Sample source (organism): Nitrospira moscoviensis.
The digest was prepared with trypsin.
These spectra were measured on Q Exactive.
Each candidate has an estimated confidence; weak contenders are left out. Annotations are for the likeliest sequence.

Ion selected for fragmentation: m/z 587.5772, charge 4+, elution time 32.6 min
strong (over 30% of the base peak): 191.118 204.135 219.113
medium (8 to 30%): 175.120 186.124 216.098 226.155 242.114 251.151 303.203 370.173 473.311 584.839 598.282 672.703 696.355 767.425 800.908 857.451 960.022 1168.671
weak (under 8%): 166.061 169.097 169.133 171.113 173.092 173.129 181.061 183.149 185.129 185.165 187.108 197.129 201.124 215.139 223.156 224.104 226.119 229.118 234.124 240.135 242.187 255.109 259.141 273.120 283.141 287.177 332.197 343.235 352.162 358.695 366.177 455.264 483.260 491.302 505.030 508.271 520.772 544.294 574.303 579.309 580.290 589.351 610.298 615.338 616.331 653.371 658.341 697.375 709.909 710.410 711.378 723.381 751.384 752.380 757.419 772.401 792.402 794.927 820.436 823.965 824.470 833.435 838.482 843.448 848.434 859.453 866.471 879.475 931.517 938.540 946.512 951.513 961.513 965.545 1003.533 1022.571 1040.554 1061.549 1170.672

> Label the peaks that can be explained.
internal PV-CO (169.133), internal GL (171.113), y2-H2O+ (186.124), y2-NH3+ (187.108), a2+ (191.118), internal PV (197.129), internal ID-CO (201.124), y2+ (204.135), internal SQ (216.098), b2+ (219.113), internal LH-CO (223.156), internal PGS-H2O (224.104), internal ID (229.118), internal PGS (242.114), internal LH (251.151), internal GSQ-H2O (255.109), internal GSQ (273.120), y3+ (303.203), b3+ (332.197), internal DLH (366.177), internal PGSQ (370.173), y5+ (473.311), internal PGSQI (483.260), y11++ (584.839), internal PGSQID (598.282), y12++ (653.371), y19+++ (672.703), y13++ (709.909), y13++ iso1 (710.410), b14-H2O++ (757.419), y14++ (767.425), y15++ (823.965), y15++ iso1 (824.470), y16-NH3++ (879.475), y17++ (931.517), y18-NH3++ (951.513), y18++ (960.022), y11+ (1168.671)

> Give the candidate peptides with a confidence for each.
AFLPGSQIDLHPVRDLDGLVGK
ID confidence: high, 99%

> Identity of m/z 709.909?
m/z 709.909: y13++, the last 13 residues (LHPVRDLDGLVGK), charge 2+.

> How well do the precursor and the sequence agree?
Error +4.3 ppm vs. calculated m/z 587.5747.